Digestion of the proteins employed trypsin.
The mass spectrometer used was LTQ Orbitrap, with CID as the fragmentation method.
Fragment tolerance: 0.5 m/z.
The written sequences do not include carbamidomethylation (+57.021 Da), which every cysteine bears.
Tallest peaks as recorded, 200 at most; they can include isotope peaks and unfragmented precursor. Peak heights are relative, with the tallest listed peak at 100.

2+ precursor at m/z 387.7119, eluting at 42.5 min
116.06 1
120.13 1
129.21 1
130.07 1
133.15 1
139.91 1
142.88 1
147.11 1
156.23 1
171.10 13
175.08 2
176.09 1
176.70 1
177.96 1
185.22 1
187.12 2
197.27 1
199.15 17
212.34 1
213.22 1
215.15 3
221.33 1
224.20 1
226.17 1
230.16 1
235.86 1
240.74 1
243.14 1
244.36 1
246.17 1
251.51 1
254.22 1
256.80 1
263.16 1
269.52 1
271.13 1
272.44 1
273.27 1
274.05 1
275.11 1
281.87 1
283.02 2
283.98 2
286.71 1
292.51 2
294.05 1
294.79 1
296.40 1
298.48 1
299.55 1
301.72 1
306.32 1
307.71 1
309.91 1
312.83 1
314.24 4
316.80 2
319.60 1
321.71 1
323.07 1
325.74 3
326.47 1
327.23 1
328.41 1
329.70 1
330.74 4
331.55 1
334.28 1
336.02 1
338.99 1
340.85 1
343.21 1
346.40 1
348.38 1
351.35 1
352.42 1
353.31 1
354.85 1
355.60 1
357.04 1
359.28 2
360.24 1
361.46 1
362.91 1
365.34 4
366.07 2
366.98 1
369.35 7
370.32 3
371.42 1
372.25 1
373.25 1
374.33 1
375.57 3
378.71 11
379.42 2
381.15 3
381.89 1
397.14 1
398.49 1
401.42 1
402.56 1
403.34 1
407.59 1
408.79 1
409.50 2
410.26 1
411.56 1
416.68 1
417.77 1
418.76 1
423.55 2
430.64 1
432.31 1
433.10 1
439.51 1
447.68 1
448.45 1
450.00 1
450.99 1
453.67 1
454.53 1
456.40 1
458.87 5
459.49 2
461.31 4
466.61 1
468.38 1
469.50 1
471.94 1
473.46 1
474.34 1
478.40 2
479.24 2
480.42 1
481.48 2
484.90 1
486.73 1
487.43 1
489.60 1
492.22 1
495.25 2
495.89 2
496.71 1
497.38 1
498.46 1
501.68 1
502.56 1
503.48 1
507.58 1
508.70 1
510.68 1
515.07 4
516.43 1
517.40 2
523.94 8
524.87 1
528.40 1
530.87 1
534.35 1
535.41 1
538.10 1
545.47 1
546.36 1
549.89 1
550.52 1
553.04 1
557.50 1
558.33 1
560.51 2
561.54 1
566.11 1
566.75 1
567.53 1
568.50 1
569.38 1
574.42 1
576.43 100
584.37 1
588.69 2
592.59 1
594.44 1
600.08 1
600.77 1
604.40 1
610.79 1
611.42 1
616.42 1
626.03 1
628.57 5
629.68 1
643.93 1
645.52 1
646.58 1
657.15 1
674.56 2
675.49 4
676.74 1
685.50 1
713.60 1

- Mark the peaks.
  461.31 y4; 576.43 y5; 675.49 y6; 199.15 b2; 314.24 b3; 628.57 b6; 187.12 y2-NH3; 171.10 a2; 378.71 precursor-H2O 2+; 629.68 b6 isotope

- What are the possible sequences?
  VVDAWGK
Match confidence: 0.85